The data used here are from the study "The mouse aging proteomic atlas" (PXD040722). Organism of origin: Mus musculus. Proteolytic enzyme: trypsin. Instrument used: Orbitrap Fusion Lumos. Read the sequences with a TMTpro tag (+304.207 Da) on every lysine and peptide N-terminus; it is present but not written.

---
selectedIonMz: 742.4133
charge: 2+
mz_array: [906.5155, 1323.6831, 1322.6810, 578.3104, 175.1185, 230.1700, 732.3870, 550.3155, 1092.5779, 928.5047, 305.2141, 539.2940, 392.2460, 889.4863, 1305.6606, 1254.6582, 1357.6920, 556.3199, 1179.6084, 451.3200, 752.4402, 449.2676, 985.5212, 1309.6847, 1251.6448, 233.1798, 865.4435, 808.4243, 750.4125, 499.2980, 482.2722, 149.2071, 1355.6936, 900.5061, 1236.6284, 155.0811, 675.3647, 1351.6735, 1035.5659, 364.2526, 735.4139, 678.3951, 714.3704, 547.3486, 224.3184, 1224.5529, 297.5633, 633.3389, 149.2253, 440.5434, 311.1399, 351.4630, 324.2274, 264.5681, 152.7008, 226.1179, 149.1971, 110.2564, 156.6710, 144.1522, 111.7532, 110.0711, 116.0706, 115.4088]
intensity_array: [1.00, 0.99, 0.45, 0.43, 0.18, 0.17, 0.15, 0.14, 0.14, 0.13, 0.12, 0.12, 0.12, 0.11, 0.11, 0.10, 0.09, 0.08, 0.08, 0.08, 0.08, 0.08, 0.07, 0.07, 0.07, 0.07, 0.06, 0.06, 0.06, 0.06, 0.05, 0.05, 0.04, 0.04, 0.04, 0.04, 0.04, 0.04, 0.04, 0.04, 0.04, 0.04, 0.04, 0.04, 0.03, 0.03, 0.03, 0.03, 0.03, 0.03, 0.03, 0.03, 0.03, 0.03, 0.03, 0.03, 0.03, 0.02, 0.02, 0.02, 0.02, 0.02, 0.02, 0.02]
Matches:
  SGQ(+0.98)PGPVGPAGVR, probability 99%
Modifications: deamidation on Q3
Theoretical neutral mass: 1482.8115 Da
Bonds covered: 8 of 12
Protein's organism: Mus musculus
Assignments: internal PG = 155.0811 | y_1 = 175.1185 | internal GPA = 226.1179 | cleaved tag = 305.2141 | a_1 = 364.2526 | b_1 = 392.2460 | b_2 = 449.2676 | y_5-NH3 = 482.2722 | y_5 = 499.2980 | y_6-NH3 = 539.2940 | a_3 = 550.3155 | y_6 = 556.3199 | b_3 = 578.3104 | b_4 = 675.3647 | b_5-H2O = 714.3704 | b_5 = 732.3870 | y_8-NH3 = 735.4139 | y_8 = 752.4402 | y_10-NH3 = 889.4863 | a_7 = 900.5061 | y_10 = 906.5155 | b_7 = 928.5047 | b_8 = 985.5212 | y_11 = 1035.5659 | y_12 = 1092.5779